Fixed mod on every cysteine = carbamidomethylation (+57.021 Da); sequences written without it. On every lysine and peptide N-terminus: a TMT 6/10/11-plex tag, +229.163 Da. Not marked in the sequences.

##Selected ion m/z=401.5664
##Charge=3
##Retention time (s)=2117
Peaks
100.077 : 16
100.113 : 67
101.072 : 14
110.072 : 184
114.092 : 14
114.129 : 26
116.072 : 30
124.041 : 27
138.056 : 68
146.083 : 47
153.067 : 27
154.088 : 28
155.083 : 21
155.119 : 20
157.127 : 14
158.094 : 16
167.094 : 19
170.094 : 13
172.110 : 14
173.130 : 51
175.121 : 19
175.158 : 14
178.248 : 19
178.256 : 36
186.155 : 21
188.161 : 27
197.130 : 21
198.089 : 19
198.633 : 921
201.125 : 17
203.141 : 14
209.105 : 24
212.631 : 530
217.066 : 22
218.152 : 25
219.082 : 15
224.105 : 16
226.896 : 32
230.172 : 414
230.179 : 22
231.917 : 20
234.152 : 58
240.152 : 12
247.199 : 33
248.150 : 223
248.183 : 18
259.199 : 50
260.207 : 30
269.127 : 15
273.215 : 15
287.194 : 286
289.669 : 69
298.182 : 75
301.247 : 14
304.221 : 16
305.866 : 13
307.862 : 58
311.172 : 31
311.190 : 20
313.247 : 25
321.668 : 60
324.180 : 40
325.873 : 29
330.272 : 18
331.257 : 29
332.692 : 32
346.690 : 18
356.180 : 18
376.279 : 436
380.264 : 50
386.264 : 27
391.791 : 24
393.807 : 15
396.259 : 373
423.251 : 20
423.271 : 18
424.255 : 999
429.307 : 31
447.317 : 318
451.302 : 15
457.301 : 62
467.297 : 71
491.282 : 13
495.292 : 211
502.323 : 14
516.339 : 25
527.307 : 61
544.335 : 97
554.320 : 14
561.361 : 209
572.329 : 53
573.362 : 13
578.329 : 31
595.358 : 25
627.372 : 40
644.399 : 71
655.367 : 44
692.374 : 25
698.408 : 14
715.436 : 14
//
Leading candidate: GHAM(ox)NAK (0.99)
Mods: oxidation on M4
Chemical formula: C45[13C]8H89N13[15N]2O14S
Theoretical neutral mass: 1201.6643 Da
Intensity explained: 61%
Bond coverage: 6 of 6
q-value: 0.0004
From protein: Acetaldehyde dehydrogenase (Acetylating) (Dhaf_4892, B8G0F0)
Protein positions: 295-301
Organism: Desulfitobacterium hafniense
Measured neutral mass: 1201.677 Da
Order not fixed by the main ion series: none
Ion assignments: [(376.28, "y1"), (447.32, "y2"), (561.36, "y3"), (287.19, "b1"), (424.26, "b2"), (212.63, "b2(2+)"), (495.29, "b3"), (248.15, "b3(2+)"), (321.67, "b4(2+)"), (429.31, "y2-H2O"), (544.34, "y3-NH3"), (644.40, "y4-CH4SO"), (715.44, "y5-CH4SO"), (578.33, "b4-CH4SO"), (692.37, "b5-CH4SO"), (259.20, "a1"), (396.26, "a2"), (467.30, "a3"), (209.11, "int(HA)"), (219.08, "int(AM(ox))"), (110.07, "imm. H"), (230.17, "intact tag")]

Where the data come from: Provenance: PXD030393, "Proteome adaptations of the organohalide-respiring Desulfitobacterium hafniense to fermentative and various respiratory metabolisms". In terms of species, the sample is from Desulfitobacterium hafniense DCB-2. Experimental condition: strain: DCB-2; material: cells; extract: OFF-Gel peptide fraction; fraction: 12. The enzyme used for digestion was trypsin. Peptides were fragmented with HCD and the spectra were recorded on Orbitrap Fusion Lumos.